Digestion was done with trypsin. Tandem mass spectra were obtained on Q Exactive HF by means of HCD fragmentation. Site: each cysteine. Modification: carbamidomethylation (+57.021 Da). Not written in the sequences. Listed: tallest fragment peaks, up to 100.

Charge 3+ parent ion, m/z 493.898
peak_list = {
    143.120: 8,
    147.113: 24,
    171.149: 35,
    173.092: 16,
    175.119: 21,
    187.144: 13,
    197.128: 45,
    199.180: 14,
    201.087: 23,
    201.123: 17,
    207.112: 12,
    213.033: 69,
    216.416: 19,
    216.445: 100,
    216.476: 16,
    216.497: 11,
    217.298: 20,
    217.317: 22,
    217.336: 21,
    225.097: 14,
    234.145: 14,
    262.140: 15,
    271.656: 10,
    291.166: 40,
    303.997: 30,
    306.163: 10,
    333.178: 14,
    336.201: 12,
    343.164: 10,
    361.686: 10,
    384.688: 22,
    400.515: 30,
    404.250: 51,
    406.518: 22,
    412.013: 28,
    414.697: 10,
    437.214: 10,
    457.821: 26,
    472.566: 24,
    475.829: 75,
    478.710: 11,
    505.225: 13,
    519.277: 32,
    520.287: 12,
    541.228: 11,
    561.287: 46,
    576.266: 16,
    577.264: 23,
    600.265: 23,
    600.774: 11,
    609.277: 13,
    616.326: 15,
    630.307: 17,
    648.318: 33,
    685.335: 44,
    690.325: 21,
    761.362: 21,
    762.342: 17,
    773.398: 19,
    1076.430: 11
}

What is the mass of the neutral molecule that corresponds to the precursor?
It is 1478.672 Da, since (m/z − 1.00728) × 3 gives that value.

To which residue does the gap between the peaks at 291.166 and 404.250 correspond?
It works out to 113.084, which fits leucine or isoleucine (L/I) (residue mass 113.084).

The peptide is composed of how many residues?
The peptide is 13 residues long.

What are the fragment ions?
y1 147.113
y2 234.145
y3 291.166
y4 404.250
y5 519.277
y6 648.318
b3 336.201
b6 685.335
b6++ 343.164
b9 1076.430
y6-H2O 630.307
a2 171.149
prec-CH4SO+++ 472.566

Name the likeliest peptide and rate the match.
VVHSFDM[Oxidation]EDIGSK
Estimated probability: 99%

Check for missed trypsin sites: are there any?
The peptide contains none.

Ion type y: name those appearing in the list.
y1, y2, y3, y4, y5 and y6.

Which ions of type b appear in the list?
b3, b6 and b9.

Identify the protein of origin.
Uncharacterized protein LOC541492 (zgc:110843, Q58EB0), residues 69 to 81.